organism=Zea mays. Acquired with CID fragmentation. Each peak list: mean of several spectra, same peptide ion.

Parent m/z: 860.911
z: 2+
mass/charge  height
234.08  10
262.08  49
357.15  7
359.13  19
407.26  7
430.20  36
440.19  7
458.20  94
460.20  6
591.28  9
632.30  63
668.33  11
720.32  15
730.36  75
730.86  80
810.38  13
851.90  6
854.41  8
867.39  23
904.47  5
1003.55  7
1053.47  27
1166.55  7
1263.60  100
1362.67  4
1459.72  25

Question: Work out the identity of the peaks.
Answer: y4 = 591.28 | y5 = 720.32 | y6 = 867.39 | y7 = 1053.47 | y8 = 1166.55 | y9 = 1263.60 | y9++ = 632.30 | y10 = 1362.67 | y11 = 1459.72 | y11++ = 730.36 | y12++ = 810.38 | b2 = 262.08 | b3 = 359.13 | b4 = 458.20 | b6 = 668.33 | b7 = 854.41 | b4-H2O = 440.19 | a2 = 234.08 | a4 = 430.20 | parent-H2O++ = 851.90 | internal C(+57.02)PV = 357.15 | internal PVPI = 407.26 | y11++ isotope = 730.86

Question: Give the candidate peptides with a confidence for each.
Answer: TC(+57.02)PVPIWFETWER
Estimated probability: 99%

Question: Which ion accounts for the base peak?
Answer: The ion observed at m/z 1263.60 is y9. It represents the last 9 residues (PIWFETWER), charge 1+.

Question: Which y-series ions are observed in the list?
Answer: y4, y5, y6, y7, y8, y9, y10, y11 and y12.

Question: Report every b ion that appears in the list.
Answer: b2, b3, b4, b6 and b7.